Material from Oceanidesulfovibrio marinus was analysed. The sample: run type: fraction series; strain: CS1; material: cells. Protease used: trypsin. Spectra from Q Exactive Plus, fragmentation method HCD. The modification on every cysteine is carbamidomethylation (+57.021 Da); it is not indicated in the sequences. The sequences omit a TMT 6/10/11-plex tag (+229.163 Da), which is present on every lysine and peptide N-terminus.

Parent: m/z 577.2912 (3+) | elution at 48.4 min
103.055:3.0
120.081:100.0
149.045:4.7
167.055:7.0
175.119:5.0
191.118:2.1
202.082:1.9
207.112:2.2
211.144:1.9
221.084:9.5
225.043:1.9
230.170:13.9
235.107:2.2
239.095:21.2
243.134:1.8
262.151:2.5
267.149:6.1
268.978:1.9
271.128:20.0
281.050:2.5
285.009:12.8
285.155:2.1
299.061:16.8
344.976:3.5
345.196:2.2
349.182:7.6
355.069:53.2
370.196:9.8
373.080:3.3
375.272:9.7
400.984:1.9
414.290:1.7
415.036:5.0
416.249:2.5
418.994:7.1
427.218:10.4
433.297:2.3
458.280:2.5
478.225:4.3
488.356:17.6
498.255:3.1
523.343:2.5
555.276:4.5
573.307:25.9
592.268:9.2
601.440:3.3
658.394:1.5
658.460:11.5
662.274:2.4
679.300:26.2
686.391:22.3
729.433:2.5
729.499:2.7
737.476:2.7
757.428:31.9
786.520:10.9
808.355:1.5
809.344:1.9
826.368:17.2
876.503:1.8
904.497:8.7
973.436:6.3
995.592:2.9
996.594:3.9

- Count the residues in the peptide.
  The peptide is 13 residues long.

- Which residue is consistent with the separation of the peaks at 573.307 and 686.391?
  Measured gap 113.084 versus residue mass 113.084: a match to leucine or isoleucine (L/I).

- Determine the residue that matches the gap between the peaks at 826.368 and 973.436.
  Spacing 147.068 -> phenylalanine (F), residue mass 147.068.

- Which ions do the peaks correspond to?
  m/z 175.119: y1 +R
m/z 262.151: y2 +S
m/z 349.182: y3 +S
m/z 478.225: y4 +E
m/z 592.268: y5 +N
m/z 679.300: y6 +S
m/z 826.368: y7 +F
m/z 973.436: y8 +F
m/z 345.196: b1 +D
m/z 458.280: b2 +L
m/z 573.307: b3 +D
m/z 686.391: b4 +L
m/z 757.428: b5 +A
m/z 904.497: b6 +F
m/z 662.274: y6-NH3
m/z 808.355: y7-H2O
m/z 809.344: y7-NH3
m/z 658.394: a4
m/z 729.433: a5
m/z 876.503: a6
m/z 202.082: internal SN
m/z 207.112: internal FS-CO
m/z 235.107: internal FS
m/z 120.081: immonium F
m/z 230.170: intact tag

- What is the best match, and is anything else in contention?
  1) DLDLAFFSNESSR	confident

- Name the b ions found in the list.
  b1, b2, b3, b4, b5 and b6.